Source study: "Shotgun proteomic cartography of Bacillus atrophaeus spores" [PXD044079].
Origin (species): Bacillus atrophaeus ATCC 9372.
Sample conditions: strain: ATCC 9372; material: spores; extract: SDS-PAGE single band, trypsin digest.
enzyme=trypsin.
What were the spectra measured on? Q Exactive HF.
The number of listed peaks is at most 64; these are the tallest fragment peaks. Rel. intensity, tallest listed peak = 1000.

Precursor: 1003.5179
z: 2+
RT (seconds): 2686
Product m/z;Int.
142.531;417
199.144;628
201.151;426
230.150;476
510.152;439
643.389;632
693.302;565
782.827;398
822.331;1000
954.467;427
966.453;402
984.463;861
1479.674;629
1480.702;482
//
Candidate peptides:
  VVVTKENTTIVEGSGETDK, 0.60
Measured neutral mass: 2005.021 Da
Ions assigned:
| m/z | ion |
|---|---|
| 199.144 | b2 |
| 693.302 | y7 |
| 1479.674 | y14 |